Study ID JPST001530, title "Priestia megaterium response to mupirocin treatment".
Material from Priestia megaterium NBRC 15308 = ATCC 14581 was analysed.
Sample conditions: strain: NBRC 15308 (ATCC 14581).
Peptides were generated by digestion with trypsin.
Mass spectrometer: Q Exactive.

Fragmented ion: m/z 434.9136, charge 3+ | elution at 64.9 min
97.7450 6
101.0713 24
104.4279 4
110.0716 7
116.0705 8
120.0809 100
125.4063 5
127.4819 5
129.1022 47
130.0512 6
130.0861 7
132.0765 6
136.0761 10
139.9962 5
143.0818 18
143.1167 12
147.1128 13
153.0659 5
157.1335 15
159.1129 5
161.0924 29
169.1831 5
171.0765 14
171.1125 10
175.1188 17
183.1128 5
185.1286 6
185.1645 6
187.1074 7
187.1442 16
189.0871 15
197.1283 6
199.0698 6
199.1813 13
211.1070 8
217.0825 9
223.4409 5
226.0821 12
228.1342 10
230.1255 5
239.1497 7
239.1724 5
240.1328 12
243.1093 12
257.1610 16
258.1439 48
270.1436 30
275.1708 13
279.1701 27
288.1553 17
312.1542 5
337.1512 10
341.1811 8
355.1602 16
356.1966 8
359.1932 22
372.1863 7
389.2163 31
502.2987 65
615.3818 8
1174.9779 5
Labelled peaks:
| m/z | ion |
|---|---|
| 147.1128 | y1 +K |
| 275.1708 | y2 +Q |
| 389.2163 | y3 +N |
| 502.2987 | y4 +L |
| 615.3818 | y5 +I |
| 189.0871 | b2 +TS |
| 288.1553 | b3 +V |
| 359.1932 | b4 +A |
| 129.1022 | y1-18 |
| 130.0861 | y1-17 |
| 257.1610 | y2-18 |
| 258.1439 | y2-17 |
| 372.1863 | y3-17 |
| 171.0765 | b2-18 |
| 270.1436 | b3-18 |
| 341.1811 | b4-18 |
| 161.0924 | a2 |
| 101.0713 | imm(Q) |
Peptide call: TSVAIDTILNQK [70%]; alternatively TSVAIDTIINQK [30%]
The I/L forms fit the peaks equally well.
Precursor neutral mass: 1301.719 Da